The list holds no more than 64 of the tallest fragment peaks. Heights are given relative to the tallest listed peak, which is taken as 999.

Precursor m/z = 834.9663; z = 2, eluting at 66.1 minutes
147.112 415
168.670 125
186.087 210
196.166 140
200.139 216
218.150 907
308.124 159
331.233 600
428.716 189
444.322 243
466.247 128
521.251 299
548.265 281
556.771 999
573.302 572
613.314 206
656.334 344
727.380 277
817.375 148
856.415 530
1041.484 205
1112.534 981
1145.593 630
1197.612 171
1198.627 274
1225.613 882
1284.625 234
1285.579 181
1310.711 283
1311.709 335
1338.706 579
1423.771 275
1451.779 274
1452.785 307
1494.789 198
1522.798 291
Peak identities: 147.112 is y1 +K, 218.150 is y2 +A, 331.233 is y3 +L, 444.322 is y4 +L, 656.334 is b5, 727.380 is b6 +A, 856.415 is b7 +E, 428.716 is b7++, 1041.484 is b9 +GQ, 521.251 is b9++, 1112.534 is b10 +A, 556.771 is b10++, 1225.613 is b11 +L, 613.314 is b11++, 1338.706 is b12 +L, 1451.779 is b13 +L, 1522.798 is b14 +A, 200.139 is y2-H2O, 1197.612 is a11, 1310.711 is a12, 186.087 is int(GQ), 1311.709 is a12 isotope, 1452.785 is b13 isotope
Best hit: REQLEAEGQALLLAK (firm)
PTMs: none; Elemental formula: C72H125N21O24; Theoretical neutral mass: 1667.9206 Da; Matched intensity: 74%; Bonds covered: 9 of 14; Species: Homo sapiens; Neutral mass: 1667.918 Da; Order not shown by the fragments: R1-E5, G8-Q9

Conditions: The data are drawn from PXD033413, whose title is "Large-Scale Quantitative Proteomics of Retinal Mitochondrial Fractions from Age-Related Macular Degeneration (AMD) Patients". The sample is from Homo sapiens. Recorded for this sample: material: retinal pigment epithelium, organelle-enriched fraction; clinical group: early AMD (Minnesota Grading System stage 2). The peptides result from digestion with trypsin. Measurements were performed with Orbitrap Fusion Lumos as the instrument.